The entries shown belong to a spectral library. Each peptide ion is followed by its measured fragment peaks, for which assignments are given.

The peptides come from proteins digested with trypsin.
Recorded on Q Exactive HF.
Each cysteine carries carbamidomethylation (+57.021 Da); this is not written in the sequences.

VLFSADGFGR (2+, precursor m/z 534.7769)
74.061,4
84.045,7
84.081,11
84.097,2
86.097,100 L/I immonium
87.056,3
89.060,3
92.017,3
94.708,2
101.071,4
102.055,7
104.053,12
110.071,14
120.081,87 F immonium
129.103,14
130.086,4
136.075,30
141.103,2
143.081,2
147.113,12
155.082,2
158.092,3 y1-NH3
159.076,3 int. SA
160.042,2
169.096,3
171.113,3
173.128,2
175.119,21 y1
185.165,57 a2
187.144,11
199.179,3
200.138,2
201.087,3
201.123,3
207.113,7 int. FS-CO
210.026,3
211.668,2
211.989,4
213.159,37 b2
215.139,2
219.113,2
227.175,2
229.118,3
233.165,3
235.108,7 int. FS
238.959,2
244.164,3
258.144,2
260.194,3
262.138,3
305.160,8
321.923,4
401.216,3
436.230,21 y4
464.259,3
490.229,7
551.255,7 y5
622.297,13 y6
666.337,2
691.377,2
709.324,25 y7
742.392,4
856.391,31 y8
Match confidence: almost certain, 99%

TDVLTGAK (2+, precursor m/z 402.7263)
56.050,9
60.045,5
69.071,4
70.066,31
72.081,85 V immonium
74.061,47 a1
84.045,14
84.081,22 K-NH3 immonium
86.097,100 L/I immonium
88.040,4 D immonium
101.071,9 int. GA-CO
102.055,5
110.071,11
120.081,7
127.051,5
129.066,14 int. GA
129.102,31 y1-H2O
130.086,14 y1-NH3
136.075,11
141.066,7 int. TG-H2O
145.061,4
145.097,6
147.113,32 y1
157.133,11
159.077,9 int. TG
169.133,11
171.076,28
173.056,5
173.128,45
175.119,21
185.129,5
185.165,8 int. VL-CO
187.072,6
187.108,5
187.144,4 int. LT-CO
189.087,31 a2
197.129,9 int. LT-H2O
199.071,4 b2-H2O
199.180,5
201.123,11 y2-NH3
210.026,4
213.160,4 int. VL
215.140,4 int. LT
217.082,41 b2
218.150,13 y2
234.145,8
275.171,17 y3
287.658,4
288.159,9 a3
288.203,5
312.136,9
316.150,4 b3
343.195,4 y7-H2O++
353.175,25
376.219,35 y4
471.291,4 y5-H2O
476.275,4
489.303,24 y5
509.221,8
588.374,19 y6
589.368,5
604.328,4
608.288,4
703.397,5 y7
Match confidence: almost certain, 99%

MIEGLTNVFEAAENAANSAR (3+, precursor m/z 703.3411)
158.092,8 y1-NH3
172.115,28
173.092,8 int. EA-CO
175.119,23 y1
186.087,8 int. NA
201.087,18 int. EA
216.097,15 int. TN
217.136,100 a2
226.082,8 int. EN-H2O
244.092,7 int. EN
245.131,33 b2
246.157,9 y2
249.123,12 int. FE-CO
277.118,37 int. FE
297.119,7 int. AEN-H2O
300.155,11 int. IEG
315.129,7 int. AEN
315.166,8 int. TNV
333.188,20 y3
348.154,13 int. FEA
374.173,10 b3
383.192,7
429.724,9
430.206,12 y4-NH3
431.197,16 b4
447.231,38 y4
485.269,8
497.231,6
501.239,8 y5-NH3
516.288,9
518.267,90 y5
544.281,15 b5
589.304,57 y6
591.282,8
596.302,13
597.293,11
599.285,8
614.307,8
627.315,6 b6-H2O
645.320,8
686.326,16 y7-NH3
741.359,11 b7-H2O
759.371,19 b7
812.495,8
814.384,11 y8-H2O
815.366,19 y8-NH3
832.388,83 y8
840.429,8 b8-H2O
841.415,15 b8-NH3
843.362,6
858.437,53 b8
886.401,12 y9-NH3
903.425,64 y9
956.450,6 y10-H2O
957.438,17 y10-NH3
974.462,57 y10
988.468,6
1005.497,7 b9
1085.503,9 y11-H2O
1086.492,12
1103.505,39 y11
1134.550,12 b10
1233.542,8 y12-NH3
1250.576,30 y12
Match confidence: almost certain, 99%

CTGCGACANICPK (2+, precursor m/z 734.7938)
110.072,46
126.056,5
129.102,59 y1-H2O
130.086,22 y1-NH3
133.043,24 a1
136.075,20
142.909,5
147.113,40 y1
160.042,22
169.132,7
171.076,21
175.119,8
178.053,6
189.069,25
197.127,4
210.025,100
211.603,20
212.020,5
234.092,34 a2
244.165,41 y2
251.051,9
252.035,7
262.087,34 b2
273.135,5
301.094,7 b3-H2O
301.127,20
319.105,10 b3
336.131,7
346.116,6 int. CAN
355.792,5
386.185,5 y3-H2O
404.194,42 y3
454.522,6
539.196,5
539.700,6
548.260,6
594.931,8
600.855,6
621.306,6
631.319,10 y5
636.756,8
663.839,6
680.765,6
681.270,9
702.365,16 y6
707.310,5
718.368,6
721.349,6
748.384,17
773.368,6
790.968,5
861.462,10
862.389,24 y7
883.346,6
933.435,5 y8
989.520,8
990.443,34 y9
1046.521,5
1175.459,7
1207.486,23 y11
1272.486,19
1273.466,6
1319.519,5
Match confidence: almost certain, 99%